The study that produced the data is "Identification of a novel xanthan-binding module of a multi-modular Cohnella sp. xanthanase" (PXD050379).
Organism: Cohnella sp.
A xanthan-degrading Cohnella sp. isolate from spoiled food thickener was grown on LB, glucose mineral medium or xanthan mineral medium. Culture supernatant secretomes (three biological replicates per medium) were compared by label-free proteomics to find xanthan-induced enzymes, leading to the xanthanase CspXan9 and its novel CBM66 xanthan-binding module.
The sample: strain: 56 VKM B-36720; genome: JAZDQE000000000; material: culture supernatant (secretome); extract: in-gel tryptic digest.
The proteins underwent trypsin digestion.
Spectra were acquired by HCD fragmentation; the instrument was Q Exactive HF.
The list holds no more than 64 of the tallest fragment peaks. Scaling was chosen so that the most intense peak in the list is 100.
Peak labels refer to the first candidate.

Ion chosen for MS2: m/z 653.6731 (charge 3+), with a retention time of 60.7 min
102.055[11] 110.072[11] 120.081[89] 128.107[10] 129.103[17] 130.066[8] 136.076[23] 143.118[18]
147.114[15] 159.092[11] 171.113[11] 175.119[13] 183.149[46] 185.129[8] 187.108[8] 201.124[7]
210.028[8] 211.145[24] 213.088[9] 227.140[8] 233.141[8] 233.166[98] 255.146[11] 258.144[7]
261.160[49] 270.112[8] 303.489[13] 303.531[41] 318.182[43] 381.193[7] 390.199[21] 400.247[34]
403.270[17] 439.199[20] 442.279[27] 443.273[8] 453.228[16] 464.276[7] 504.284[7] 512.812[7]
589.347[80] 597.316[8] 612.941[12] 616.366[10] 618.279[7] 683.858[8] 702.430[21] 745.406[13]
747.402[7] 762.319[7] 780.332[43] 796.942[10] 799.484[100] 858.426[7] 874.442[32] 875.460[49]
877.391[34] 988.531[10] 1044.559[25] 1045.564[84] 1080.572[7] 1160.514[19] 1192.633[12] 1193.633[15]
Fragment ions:
m/z 175.119: y1+
m/z 442.279: y4+
m/z 589.347: y5+
m/z 702.430: y6+
m/z 799.484: y7+
m/z 400.247: y7++
m/z 453.228: b4+
m/z 780.332: b7+
m/z 877.391: b8+
m/z 439.199: b8++
m/z 1160.514: b10+
m/z 255.146: y2-NH3+
m/z 762.319: b7-H2O+
m/z 318.182: internal IFG
m/z 381.193: internal PPW
m/z 110.072: Imm-H
m/z 120.081: Imm-F
m/z 159.092: Imm-W
Rank 1: MAIHPDDPPWPIFGLPR
Posterior probability: 0.99
Calculated mass: 1957.9873 Da | Precursor mass error: +5.2 ppm